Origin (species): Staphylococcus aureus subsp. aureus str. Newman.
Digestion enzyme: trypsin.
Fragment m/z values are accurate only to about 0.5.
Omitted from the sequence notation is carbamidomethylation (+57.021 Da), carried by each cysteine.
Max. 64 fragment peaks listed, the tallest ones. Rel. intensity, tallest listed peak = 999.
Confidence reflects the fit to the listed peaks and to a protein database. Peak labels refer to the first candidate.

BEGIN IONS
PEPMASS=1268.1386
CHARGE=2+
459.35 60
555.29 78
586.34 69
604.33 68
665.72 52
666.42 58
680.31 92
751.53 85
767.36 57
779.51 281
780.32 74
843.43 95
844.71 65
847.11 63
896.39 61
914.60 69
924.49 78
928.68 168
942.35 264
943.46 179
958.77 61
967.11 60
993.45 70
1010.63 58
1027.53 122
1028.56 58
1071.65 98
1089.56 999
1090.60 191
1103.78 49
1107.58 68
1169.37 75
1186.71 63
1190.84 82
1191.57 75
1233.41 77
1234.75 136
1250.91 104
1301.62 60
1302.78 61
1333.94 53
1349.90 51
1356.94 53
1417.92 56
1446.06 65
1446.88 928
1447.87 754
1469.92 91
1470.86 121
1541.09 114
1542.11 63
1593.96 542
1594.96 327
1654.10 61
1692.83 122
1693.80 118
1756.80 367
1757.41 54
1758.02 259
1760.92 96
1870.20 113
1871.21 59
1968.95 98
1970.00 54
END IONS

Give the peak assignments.
680.31: y5; 843.43: y6; 958.77: y7; 1234.75: y9; 1349.90: y10; 1446.88: y11; 1593.96: y12; 1756.80: y13; 1870.20: y14; 666.42: b6; 779.51: b7; 942.35: b8; 1089.56: b9; 1186.71: b10; 1301.62: b11; 1692.83: b14; 928.68: b15 2+; 1968.95: b16; 924.49: b8-H2O; 1071.65: b9-H2O; 751.53: a7; 914.60: a8; 780.32: b7 iso1; 943.46: b8 iso1; 1090.60: b9 iso1; 1302.78: b11 iso1; 1447.87: y11 iso1; 1594.96: y12 iso1; 1693.80: b14 iso1; 1871.21: y14 iso1; 1970.00: b16 iso1

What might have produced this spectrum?
K(+8.01)GDVEEIYFPDFEDYILLWK(+8.01)
Posterior probability: 0.99

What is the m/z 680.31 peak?
The ion observed at m/z 680.31 is y5. It represents the last 5 residues (ILLWK), charge 1+.

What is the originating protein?
Uncharacterized N-acetyltransferase SAV1176 (SAV1176, Q931T2), residues 65 to 84.

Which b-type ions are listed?
b6, b7, b8, b9, b10, b11, b14, b15 and b16.